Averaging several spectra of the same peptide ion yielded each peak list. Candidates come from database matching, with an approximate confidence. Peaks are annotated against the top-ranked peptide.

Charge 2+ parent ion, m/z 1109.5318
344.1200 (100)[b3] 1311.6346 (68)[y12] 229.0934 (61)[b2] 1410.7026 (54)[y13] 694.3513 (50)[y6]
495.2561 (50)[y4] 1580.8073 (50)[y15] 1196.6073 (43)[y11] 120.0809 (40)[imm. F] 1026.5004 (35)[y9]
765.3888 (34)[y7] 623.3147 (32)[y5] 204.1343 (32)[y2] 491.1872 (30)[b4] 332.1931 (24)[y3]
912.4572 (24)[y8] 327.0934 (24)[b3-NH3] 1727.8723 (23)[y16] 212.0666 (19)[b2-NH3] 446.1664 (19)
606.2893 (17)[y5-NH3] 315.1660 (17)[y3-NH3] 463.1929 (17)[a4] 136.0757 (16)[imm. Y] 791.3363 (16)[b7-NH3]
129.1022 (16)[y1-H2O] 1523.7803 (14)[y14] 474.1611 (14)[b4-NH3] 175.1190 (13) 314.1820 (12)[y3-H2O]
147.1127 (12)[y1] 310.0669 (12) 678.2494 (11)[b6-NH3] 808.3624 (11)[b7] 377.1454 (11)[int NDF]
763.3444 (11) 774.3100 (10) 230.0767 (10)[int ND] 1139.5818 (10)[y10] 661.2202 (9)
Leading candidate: NNDFFGLVDGLNFAAQYQGK
Confidence in the match: near certain
Theoretical neutral mass: 2217.0491 Da | Bonds covered: 18 of 19 | Protein: Putative outer membrane porin protein NmpC (nmpC, P21420) | Position in protein: 159-178

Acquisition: The sample is from Escherichia coli. The experiment used HCD for fragmentation.